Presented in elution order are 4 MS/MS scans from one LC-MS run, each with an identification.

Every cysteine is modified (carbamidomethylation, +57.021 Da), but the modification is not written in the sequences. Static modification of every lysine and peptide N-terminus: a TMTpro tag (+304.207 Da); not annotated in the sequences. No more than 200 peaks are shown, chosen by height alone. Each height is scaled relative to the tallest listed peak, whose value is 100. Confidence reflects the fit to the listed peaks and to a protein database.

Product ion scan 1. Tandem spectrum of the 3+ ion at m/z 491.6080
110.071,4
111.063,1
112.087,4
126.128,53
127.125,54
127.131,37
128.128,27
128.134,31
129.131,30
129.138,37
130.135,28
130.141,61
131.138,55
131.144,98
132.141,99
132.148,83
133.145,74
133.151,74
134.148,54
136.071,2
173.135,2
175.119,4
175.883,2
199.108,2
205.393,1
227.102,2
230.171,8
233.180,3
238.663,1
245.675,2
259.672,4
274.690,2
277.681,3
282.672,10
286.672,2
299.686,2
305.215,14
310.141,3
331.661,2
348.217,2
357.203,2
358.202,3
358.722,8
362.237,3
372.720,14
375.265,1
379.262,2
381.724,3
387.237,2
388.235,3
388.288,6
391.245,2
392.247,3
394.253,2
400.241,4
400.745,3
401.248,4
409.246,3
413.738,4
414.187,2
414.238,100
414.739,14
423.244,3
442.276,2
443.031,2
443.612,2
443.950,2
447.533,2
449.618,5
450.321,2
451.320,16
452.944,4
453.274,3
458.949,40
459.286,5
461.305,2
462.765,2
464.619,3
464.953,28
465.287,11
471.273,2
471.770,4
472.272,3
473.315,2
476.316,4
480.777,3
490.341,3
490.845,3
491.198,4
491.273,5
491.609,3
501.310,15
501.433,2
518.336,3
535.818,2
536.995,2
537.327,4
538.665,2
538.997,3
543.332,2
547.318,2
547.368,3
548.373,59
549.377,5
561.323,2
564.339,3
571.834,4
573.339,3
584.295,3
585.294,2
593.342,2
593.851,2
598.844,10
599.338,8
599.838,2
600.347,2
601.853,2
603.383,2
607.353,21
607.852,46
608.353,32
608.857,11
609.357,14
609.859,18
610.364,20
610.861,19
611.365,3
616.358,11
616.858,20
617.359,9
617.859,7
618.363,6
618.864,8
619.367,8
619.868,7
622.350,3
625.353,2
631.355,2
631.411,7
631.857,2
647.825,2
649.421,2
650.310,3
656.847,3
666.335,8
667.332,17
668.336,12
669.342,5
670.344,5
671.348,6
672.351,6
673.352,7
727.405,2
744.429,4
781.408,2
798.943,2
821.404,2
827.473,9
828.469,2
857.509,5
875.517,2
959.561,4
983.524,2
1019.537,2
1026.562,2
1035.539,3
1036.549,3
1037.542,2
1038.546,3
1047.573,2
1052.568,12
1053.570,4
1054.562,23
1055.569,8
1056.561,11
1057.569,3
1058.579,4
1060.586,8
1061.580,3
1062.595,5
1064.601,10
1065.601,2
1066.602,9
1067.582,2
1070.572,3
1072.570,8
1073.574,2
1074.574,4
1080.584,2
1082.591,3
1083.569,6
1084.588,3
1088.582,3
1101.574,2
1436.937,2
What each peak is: 451.320 y(1)+, 548.373 y(2)+, 274.690 y(2)++, 362.237 b(1)+, 518.336 b(2)+, 259.672 b(2)++, 744.429 b(4)+, 372.720 b(4)++, 631.411 y(3)-H3PO4+, 857.509 y(5)-H3PO4+, 501.310 b(2)-NH3+, 299.686 b(3)-NH3++, 727.405 b(4)-NH3+, 827.473 b(5)-H3PO4+, 414.238 b(5)-H3PO4++, 462.765 b(6)-H3PO4++, 458.949 p-H3PO4+++, 491.609 p+++, 112.087 immonium R-NH3, 305.215 intact tag, 126.128 reporter, 127.125 reporter, 127.131 reporter, 128.128 reporter, 128.134 reporter, 129.131 reporter, 129.138 reporter, 130.135 reporter, 130.141 reporter, 131.138 reporter, 131.144 reporter, 132.141 reporter, 132.148 reporter, 133.145 reporter, 133.151 reporter, 134.148 reporter, 414.739 b(5)-H3PO4++ isotope, 459.286 p-H3PO4+++ isotope, 549.377 y(2)+ isotope, 828.469 b(5)-H3PO4+ isotope
Best hit: GRPET[Phospho]PK, 0.98
Observed mass: 1471.802 Da

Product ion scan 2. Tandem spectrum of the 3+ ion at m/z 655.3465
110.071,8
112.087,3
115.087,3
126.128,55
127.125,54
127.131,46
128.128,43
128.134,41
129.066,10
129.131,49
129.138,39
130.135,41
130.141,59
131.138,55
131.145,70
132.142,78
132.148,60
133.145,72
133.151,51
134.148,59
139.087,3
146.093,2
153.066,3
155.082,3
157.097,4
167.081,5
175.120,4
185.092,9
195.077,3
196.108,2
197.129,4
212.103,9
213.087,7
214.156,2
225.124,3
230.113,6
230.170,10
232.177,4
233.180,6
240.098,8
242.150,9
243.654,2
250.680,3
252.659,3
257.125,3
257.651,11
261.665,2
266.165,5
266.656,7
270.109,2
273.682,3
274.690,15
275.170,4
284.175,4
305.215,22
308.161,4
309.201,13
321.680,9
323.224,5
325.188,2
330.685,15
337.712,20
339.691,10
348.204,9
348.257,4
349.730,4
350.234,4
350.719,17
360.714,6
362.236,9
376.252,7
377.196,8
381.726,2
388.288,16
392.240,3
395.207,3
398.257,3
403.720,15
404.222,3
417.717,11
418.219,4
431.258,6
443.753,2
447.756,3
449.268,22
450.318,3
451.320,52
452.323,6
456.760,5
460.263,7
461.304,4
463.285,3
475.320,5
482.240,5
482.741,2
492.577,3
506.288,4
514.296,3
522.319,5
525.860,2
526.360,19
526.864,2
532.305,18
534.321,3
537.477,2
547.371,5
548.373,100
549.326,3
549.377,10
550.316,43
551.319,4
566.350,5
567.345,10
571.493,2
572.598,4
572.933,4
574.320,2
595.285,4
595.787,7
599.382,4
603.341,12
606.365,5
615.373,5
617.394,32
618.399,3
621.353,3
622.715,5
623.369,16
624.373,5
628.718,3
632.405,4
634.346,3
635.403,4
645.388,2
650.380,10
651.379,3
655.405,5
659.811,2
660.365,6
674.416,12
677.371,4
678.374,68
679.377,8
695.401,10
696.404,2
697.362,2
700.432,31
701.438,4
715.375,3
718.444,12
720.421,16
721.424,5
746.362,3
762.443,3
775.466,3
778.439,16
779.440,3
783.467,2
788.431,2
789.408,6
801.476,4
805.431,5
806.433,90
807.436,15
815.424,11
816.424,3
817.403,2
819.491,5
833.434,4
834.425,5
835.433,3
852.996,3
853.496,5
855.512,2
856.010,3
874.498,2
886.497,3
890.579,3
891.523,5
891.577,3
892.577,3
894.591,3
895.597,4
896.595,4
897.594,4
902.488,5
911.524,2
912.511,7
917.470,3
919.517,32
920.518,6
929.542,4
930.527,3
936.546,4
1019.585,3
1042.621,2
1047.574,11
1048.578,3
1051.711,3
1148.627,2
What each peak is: 451.320 y(1)+, 548.373 y(2)+, 274.690 y(2)++, 715.375 y(3)+, 917.470 y(5)+, 362.236 b(1)+, 449.268 b(2)+, 550.316 b(3)+, 678.374 b(4)+, 806.433 b(5)+, 919.517 b(6)+, 1047.574 b(7)+, 1148.627 b(8)+, 617.394 y(3)-H3PO4+, 697.362 y(3)-H2O+, 309.201 y(3)-H3PO4++, 718.444 y(4)-H3PO4+, 819.491 y(5)-H3PO4+, 431.258 b(2)-H2O+, 532.305 b(3)-H2O+, 660.365 b(4)-H2O+, 789.408 b(5)-NH3+, 902.488 b(6)-NH3+, 522.319 a(3)+, 650.380 a(4)+, 778.439 a(5)+, 891.523 a(6)+, 1019.585 a(7)+, 212.103 internal TQ-H2O, 214.156 internal QL-CO, 230.113 internal TQ, 242.150 internal QL, 257.125 internal QQ, 305.215 intact tag, 126.128 reporter, 127.125 reporter, 127.131 reporter, 128.128 reporter, 128.134 reporter, 129.131 reporter, 129.138 reporter, 130.135 reporter, 130.141 reporter, 131.138 reporter, 131.145 reporter, 132.142 reporter, 132.148 reporter, 133.145 reporter, 133.151 reporter, 134.148 reporter, 452.323 y(1)+ isotope, 549.377 y(2)+ isotope, 551.319 b(3)+ isotope, 618.399 y(3)-H3PO4+ isotope, 651.379 a(4)+ isotope, 679.377 b(4)+ isotope, 779.440 a(5)+ isotope, 807.436 b(5)+ isotope, 920.518 b(6)+ isotope, 1048.578 b(7)+ isotope
Best hit: GSTQQLQTTS[Phospho]PK, 0.85; alternatively GSTQQLQTT[Phospho]SPK, 0.10
The fragments leave the site open.
Observed mass: 1963.018 Da

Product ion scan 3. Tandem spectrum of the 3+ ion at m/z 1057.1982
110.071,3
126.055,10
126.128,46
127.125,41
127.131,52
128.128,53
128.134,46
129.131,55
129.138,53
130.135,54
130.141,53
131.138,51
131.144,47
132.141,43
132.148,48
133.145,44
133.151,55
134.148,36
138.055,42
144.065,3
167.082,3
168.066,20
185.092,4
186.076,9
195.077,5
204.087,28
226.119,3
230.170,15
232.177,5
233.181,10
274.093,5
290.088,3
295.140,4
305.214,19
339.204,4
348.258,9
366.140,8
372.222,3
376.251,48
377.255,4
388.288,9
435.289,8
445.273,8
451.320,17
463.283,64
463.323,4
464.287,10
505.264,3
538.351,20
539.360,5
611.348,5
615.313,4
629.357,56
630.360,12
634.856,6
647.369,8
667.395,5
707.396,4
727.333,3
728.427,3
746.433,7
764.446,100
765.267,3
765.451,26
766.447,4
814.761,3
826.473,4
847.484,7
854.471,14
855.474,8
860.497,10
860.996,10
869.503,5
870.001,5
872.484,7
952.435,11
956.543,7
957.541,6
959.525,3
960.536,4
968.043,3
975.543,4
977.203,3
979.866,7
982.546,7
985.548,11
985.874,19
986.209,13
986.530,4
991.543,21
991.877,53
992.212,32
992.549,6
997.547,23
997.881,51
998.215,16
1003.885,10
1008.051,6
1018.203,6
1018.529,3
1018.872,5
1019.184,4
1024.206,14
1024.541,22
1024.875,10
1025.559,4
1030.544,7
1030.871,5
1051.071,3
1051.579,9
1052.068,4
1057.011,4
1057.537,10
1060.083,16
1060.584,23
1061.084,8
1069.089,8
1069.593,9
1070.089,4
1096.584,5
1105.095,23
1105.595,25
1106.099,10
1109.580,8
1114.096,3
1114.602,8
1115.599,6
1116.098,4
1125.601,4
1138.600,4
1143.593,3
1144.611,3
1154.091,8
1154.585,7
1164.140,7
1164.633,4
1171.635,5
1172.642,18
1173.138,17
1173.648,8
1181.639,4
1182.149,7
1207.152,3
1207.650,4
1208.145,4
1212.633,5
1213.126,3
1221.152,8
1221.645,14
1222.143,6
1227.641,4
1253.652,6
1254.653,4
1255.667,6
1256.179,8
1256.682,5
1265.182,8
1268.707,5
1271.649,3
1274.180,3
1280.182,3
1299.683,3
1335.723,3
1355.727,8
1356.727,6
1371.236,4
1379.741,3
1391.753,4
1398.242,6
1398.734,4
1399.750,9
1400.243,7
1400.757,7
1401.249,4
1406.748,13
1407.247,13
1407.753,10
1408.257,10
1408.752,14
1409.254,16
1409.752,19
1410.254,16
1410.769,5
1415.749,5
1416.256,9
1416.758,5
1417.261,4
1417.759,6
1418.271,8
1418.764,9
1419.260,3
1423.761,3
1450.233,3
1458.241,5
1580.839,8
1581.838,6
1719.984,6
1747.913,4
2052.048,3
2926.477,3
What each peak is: 451.320 y(1)+, 538.351 y(2)+, 667.395 y(3)+, 764.446 y(4)+, 615.313 y(7)++, 376.251 b(1)+, 463.283 b(2)+, 727.333 b(4)+, 746.433 y(4)-H2O+, 847.484 y(5)-H3PO4+, 975.543 y(6)-H3PO4+, 1268.707 y(8)-H3PO4+, 634.856 y(8)-H3PO4++, 1719.984 y(12)-H3PO4+, 860.497 y(12)-H3PO4++, 968.043 y(14)-H3PO4++, 1060.083 y(16)-H3PO4++, 1172.642 y(18)-H3PO4++, 445.273 b(2)-H2O+, 629.357 b(4)-H3PO4+, 854.471 b(6)-H3PO4+, 1253.652 b(10)-H3PO4+, 1154.091 b(18)-H3PO4++, 348.258 a(1)+, 435.289 a(2)+, 1024.206 p-H3PO4+++, 167.082 internal SP-H2O, 185.092 internal SP, 226.119 internal PQ, 339.204 internal QPL, 110.071 immonium H, 305.214 intact tag, 126.128 reporter, 127.125 reporter, 127.131 reporter, 128.128 reporter, 128.134 reporter, 129.131 reporter, 129.138 reporter, 130.135 reporter, 130.141 reporter, 131.138 reporter, 131.144 reporter, 132.141 reporter, 132.148 reporter, 133.145 reporter, 133.151 reporter, 134.148 reporter, 377.255 b(1)+ isotope, 464.287 b(2)+ isotope, 630.360 b(4)-H3PO4+ isotope, 765.451 y(4)+ isotope, 766.447 y(4)+ 2nd isotope, 855.474 b(6)-H3PO4+ isotope, 860.996 y(12)-H3PO4++ isotope, 1024.541 p-H3PO4+++ isotope, 1024.875 p-H3PO4+++ 2nd isotope, 1060.584 y(16)-H3PO4++ isotope, 1061.084 y(16)-H3PO4++ 2nd isotope, 1154.585 b(18)-H3PO4++ isotope, 1173.138 y(18)-H3PO4++ isotope, 1173.648 y(18)-H3PO4++ 2nd isotope, 1254.653 b(10)-H3PO4+ isotope, 1255.667 b(10)-H3PO4+ 2nd isotope
Best hit: ASPS[Phospho]PQPSSQPLQIHRQT[Phospho]PESK at M+1, 0.99
Observed mass: 3168.573 Da (M+1 peak)

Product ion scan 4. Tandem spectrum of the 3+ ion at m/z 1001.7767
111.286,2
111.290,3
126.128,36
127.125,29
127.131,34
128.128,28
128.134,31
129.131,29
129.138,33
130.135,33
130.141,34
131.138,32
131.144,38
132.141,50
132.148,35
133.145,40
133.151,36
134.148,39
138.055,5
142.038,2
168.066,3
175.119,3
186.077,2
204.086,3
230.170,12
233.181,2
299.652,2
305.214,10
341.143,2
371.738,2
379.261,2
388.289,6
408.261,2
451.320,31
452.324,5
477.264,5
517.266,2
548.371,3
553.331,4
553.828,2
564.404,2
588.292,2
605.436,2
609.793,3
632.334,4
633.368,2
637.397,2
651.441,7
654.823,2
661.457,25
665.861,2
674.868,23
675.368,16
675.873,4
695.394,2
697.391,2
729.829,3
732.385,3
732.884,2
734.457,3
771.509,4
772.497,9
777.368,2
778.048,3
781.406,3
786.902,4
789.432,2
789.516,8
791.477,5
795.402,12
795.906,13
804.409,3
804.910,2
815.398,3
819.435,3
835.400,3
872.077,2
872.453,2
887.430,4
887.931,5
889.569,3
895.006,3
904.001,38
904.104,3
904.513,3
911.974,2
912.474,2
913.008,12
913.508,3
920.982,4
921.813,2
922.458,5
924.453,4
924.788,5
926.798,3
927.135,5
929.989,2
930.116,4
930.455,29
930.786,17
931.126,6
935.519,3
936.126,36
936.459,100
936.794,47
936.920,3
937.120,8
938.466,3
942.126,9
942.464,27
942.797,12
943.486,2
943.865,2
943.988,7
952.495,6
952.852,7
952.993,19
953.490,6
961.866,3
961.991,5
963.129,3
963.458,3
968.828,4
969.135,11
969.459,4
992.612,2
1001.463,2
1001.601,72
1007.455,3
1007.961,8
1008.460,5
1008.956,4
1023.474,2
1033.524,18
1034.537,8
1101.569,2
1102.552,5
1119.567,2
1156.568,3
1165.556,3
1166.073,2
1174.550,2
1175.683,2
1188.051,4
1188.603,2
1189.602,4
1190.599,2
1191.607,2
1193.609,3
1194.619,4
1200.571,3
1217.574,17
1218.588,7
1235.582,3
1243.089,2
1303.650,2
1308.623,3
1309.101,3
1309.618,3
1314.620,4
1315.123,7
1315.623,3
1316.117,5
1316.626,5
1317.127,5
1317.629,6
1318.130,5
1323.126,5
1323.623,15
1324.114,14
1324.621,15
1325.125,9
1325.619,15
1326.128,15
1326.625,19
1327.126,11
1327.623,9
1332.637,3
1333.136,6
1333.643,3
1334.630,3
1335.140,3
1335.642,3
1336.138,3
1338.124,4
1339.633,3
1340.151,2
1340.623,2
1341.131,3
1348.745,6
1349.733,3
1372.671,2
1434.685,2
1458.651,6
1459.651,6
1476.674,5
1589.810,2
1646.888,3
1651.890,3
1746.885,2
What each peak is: 451.320 y(1)+, 637.397 y(2)+, 734.457 y(3)+, 791.477 y(4)+, 553.331 y(7)++, 1348.745 y(10)+, 674.868 y(10)++, 732.385 y(11)++, 477.264 b(2)+, 633.368 b(3)+, 819.435 b(5)+, 1033.524 b(7)+, 517.266 b(7)++, 665.861 y(10)-H2O++, 1589.810 y(13)-H3PO4+, 795.402 y(13)-H3PO4++, 835.400 y(13)-H2O++, 1102.552 b(8)-H3PO4+, 1217.574 b(9)-H3PO4+, 305.214 intact tag, 126.128 reporter, 127.125 reporter, 127.131 reporter, 128.128 reporter, 128.134 reporter, 129.131 reporter, 129.138 reporter, 130.135 reporter, 130.141 reporter, 131.138 reporter, 131.144 reporter, 132.141 reporter, 132.148 reporter, 133.145 reporter, 133.151 reporter, 134.148 reporter, 452.324 y(1)+ isotope, 553.828 y(7)++ isotope, 675.368 y(10)++ isotope, 675.873 y(10)++ 2nd isotope, 732.884 y(11)++ isotope, 795.906 y(13)-H3PO4++ isotope, 1218.588 b(9)-H3PO4+ isotope
Best hit: GDRGEVDS[Phospho]N[Deamidated]GS[Phospho]DGGEASRGPWK at M+1, 0.90
Observed mass: 3002.308 Da (M+1 peak)

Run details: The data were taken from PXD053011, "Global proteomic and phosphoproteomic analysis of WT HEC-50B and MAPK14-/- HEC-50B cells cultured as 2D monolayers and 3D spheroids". Biological source: Homo sapiens. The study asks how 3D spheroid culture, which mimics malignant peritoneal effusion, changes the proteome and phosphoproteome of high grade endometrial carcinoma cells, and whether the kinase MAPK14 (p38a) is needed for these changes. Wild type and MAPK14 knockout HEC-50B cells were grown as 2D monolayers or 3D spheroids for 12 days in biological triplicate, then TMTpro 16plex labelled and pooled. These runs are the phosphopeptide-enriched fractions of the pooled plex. The sample: strain: HEC-50B; material: cells; time: 12 days culture; extract: phosphopeptides (Fe-NTA enrichment); mixed conditions: wild type and MAPK14 knockout, 2D monolayer and 3D spheroid; fraction: 2. Enzyme used for proteolysis: trypsin. Spectra were recorded on Orbitrap Exploris 480 using HCD fragmentation.